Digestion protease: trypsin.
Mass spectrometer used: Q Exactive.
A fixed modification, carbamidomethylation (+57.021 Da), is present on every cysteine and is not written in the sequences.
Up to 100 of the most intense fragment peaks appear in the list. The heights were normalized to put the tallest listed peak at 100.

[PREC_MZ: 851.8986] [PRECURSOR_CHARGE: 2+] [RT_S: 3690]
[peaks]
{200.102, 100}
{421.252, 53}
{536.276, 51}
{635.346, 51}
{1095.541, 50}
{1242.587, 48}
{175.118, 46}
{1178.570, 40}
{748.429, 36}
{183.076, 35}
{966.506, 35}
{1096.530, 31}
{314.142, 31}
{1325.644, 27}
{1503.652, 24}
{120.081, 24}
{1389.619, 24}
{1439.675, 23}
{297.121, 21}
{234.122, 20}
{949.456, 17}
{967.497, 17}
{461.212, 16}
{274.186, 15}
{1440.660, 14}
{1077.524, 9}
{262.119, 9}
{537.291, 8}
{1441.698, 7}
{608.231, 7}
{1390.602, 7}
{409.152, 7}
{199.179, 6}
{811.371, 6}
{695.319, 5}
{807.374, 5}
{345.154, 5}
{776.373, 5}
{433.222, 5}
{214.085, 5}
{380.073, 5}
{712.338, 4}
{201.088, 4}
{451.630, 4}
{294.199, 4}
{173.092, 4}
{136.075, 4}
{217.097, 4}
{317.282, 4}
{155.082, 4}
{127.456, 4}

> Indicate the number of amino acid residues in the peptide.
Peptide length = 13 residues.

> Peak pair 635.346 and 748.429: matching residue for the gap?
The gap comes to 113.083. The residue that fits is leucine or isoleucine (L/I), residue mass 113.084.

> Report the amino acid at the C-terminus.
Arginine, i.e. R.

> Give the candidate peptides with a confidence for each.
{"AQNFM[+15.9949]EW[+31.9898]IVDFVR": "90%"}

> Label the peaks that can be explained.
{"Imm-F": 120.081, "y1": 175.118, "b2-NH3": 183.076, "b2": 200.102, "int(NF-CO)": 234.122, "int(NF)": 262.119, "y2": 274.186, "b3-NH3": 297.121, "b3": 314.142, "int(NFM[+15.9949])": 409.152, "y3": 421.252, "b4": 461.212, "y4": 536.276, "int(M[+15.9949]EW[+31.9898]I)": 608.231, "y5": 635.346, "y10²⁺": 695.319, "y6": 748.429, "y12-H2O²⁺": 807.374, "y7-NH3": 949.456, "y7": 966.506, "y8-H2O": 1077.524, "y8": 1095.541, "y9-CH4SO": 1178.570, "y9": 1242.587, "y10-CH4SO": 1325.644, "y10": 1389.619}

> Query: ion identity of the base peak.
m/z 200.102 is assigned as b2, that is, the first 2 residues (AQ), charge 1+.

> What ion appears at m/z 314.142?
The peak at m/z 314.142 is assigned to b3, which represents the first 3 residues (AQN), charge 1+.

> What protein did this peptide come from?
ATP synthase subunit a (atpB, P37813), residues 48 to 60.